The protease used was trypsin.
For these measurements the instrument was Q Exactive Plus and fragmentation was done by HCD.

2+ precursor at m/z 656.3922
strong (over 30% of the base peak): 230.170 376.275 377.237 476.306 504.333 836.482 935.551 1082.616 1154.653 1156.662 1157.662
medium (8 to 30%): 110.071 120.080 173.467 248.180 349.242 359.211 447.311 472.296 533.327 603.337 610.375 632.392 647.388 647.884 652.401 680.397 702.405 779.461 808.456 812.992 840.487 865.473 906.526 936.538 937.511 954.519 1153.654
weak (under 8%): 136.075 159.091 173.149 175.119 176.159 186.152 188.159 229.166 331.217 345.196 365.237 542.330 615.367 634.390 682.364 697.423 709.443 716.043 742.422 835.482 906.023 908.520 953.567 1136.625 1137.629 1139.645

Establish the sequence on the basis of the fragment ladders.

Precursor m/z 656.3922 at 2+ works out to 1310.770 Da neutral mass.

Beginning at water plus a proton (19.018), read the y ions from the C-terminus:
y1 376.275: +357.257 = K(+229.16)
y2 447.311: +71.036 = A
y3 504.333: +57.022 = G
y4 632.392: +128.059 = Q
y5 779.461: +147.069 = F
y6 836.482: +57.021 = G
y7 935.551: +99.069 = V
MH+ minus the last y ion: 376.23 = F with the terminal +229.16

For the b series, read from the N-terminus and start from a proton (1.007):
b1 377.237: +376.230 = F with the terminal +229.16
b2 476.306: +99.069 = V
b3 533.327: +57.021 = G
b4 680.397: +147.070 = F
b5 808.456: +128.059 = Q
b6 865.473: +57.017 = G
Delta mass, final b ion to full peptide (MH+ minus water): 428.29 = a gap (could be A + K(+229.16), in either order)

Match: (+229.16)-FVGFQGAK(+229.16), calculated mass 1310.775 Da.

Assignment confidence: 0.99
Peaks accounted for:
376.28,y1
447.31,y2
504.33,y3
632.39,y4
779.46,y5
836.48,y6
935.55,y7
377.24,b1
476.31,b2
533.33,b3
680.40,b4
808.46,b5
865.47,b6
615.37,y4-NH3
349.24,a1
652.40,a4
647.39,precursor-H2O^2+
647.88,precursor-NH3^2+
120.08,imm. F
230.17,whole tag